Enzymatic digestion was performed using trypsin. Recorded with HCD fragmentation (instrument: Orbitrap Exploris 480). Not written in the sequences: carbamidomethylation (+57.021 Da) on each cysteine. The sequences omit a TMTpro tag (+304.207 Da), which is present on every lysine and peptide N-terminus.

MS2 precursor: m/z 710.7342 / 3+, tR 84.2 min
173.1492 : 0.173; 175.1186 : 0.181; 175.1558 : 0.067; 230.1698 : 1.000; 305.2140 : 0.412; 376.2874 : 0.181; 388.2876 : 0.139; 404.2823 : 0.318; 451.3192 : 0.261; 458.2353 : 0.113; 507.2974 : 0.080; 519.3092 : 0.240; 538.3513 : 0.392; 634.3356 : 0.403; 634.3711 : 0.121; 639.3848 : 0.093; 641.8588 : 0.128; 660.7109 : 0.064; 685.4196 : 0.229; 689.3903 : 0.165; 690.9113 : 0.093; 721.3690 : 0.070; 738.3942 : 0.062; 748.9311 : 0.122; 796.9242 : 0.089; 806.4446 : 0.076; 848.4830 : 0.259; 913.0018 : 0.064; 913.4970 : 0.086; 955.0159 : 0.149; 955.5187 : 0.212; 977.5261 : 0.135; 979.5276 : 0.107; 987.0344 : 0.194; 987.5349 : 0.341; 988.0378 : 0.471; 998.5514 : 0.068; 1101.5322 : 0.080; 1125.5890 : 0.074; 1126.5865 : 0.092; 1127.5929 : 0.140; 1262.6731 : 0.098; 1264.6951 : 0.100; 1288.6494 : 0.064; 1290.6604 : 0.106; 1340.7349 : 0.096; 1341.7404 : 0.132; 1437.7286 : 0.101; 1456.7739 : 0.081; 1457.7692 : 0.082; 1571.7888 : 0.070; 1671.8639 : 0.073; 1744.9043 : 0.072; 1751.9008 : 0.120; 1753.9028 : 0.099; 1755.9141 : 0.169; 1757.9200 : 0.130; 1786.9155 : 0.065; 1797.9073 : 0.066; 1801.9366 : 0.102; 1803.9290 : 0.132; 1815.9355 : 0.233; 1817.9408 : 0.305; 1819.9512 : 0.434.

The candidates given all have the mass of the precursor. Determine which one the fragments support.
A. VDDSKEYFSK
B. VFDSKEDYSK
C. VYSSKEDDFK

(A)

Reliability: very high
Explained peaks:
305.2140 tag ion
376.2874 a1
404.2823 b1
451.3192 y1
519.3092 b2
538.3513 y2
634.3356 b3
641.8588 b6^2
685.4196 y3
721.3690 b4
748.9311 y7^2
796.9242 b8^2
806.4446 y8^2
848.4830 y4
977.5261 y5
1264.6951 b6-H2O